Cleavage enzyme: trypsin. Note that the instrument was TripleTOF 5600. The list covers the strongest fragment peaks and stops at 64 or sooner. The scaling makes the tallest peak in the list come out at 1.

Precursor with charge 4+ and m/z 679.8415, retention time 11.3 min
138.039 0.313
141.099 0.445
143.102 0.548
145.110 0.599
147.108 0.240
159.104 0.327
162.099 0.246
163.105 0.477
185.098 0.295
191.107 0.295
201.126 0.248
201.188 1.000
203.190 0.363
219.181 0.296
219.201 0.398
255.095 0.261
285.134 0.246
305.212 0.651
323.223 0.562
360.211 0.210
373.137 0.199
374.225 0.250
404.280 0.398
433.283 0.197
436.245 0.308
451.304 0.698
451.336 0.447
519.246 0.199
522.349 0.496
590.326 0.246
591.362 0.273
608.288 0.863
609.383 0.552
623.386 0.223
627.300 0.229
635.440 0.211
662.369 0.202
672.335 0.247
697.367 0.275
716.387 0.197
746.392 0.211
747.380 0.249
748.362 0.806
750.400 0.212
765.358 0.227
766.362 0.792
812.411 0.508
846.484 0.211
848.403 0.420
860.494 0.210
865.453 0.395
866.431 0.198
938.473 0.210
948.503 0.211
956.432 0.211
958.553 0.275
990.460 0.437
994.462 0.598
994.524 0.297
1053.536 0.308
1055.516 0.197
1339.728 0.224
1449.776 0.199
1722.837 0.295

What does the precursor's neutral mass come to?
The neutral mass is 2715.337 Da, from (m/z − 1.00728) × 4.

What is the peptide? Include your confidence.
[+304.2054]-MGDASVEVTEENRDAAQSAK[+304.2054]
Certainty: very strong
Could also be: n/a

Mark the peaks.
mz,ion
305.21,tag ion
436.25,b1
522.35,y2
591.36,y3-18
608.29,b3
609.38,y3
697.37,y10^2
748.36,b5-18
766.36,b5
812.41,y12^2
865.45,b6
990.46,b16^2
994.46,b7
994.52,y7
1722.84,b13

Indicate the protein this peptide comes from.
STI1 domain-containing protein (Ahy_A01g002628, A0A445ERB3), residues 103 to 122 (not unique: other genes encoding it, 1).